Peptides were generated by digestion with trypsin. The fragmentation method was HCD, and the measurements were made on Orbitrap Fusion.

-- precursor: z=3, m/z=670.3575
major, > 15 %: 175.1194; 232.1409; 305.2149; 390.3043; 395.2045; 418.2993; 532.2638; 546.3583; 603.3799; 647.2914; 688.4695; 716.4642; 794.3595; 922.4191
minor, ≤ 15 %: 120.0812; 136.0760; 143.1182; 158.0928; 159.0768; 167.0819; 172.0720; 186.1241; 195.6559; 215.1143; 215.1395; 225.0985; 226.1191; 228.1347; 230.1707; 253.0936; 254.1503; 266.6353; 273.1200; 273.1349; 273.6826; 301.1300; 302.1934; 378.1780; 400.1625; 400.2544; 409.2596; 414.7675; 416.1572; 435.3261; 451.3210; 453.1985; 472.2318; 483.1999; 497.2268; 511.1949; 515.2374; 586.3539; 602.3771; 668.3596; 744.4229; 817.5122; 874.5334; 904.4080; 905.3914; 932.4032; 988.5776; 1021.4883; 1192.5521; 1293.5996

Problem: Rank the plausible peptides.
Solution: {"(tmtpro)-IQGLTGNVQFDHYGR": "99%"}

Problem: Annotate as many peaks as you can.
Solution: [(603.3799, "b3"), (532.2638, "y4"), (418.2993, "b1"), (546.3583, "b2"), (716.4642, "b4"), (794.3595, "y6"), (390.3043, "a1"), (922.4191, "y7"), (395.2045, "y3"), (175.1194, "y1"), (305.2149, "intact tag"), (647.2914, "y5"), (232.1409, "y2"), (688.4695, "a4"), (988.5776, "b7"), (301.1300, "HY internal"), (905.3914, "y7-NH3"), (273.1200, "TGN internal"), (120.0812, "Imm-F"), (253.0936, "DH internal"), (400.1625, "FDH internal"), (874.5334, "b6"), (515.2374, "y4-NH3"), (817.5122, "b5"), (273.1349, "HY-CO internal"), (159.0768, "TG internal"), (172.0720, "GN internal"), (266.6353, "y4 2+"), (1192.5521, "y10"), (904.4080, "y7-H2O"), (1021.4883, "y8"), (158.0928, "y1-NH3"), (453.1985, "y7-NH3 2+"), (1293.5996, "y11"), (378.1780, "y3-NH3"), (136.0760, "Imm-Y"), (586.3539, "b3-NH3"), (228.1347, "VQ internal"), (225.0985, "DH-CO internal"), (215.1143, "y2-NH3"), (416.1572, "DHY internal"), (215.1395, "LT internal")]

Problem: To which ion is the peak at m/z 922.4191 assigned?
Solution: Ion y7 is the peak at m/z 922.4191: the last 7 residues (QFDHYGR), charge 1+.

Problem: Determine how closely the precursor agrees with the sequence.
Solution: theoretical_mz=670.3556; error=+2.8 ppm.

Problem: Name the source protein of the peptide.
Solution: Glutamate receptor 4 (Gria4, P19493), residues 354 to 368.

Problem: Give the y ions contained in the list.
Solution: y1, y2, y3, y4, y5, y6, y7, y8, y10 and y11.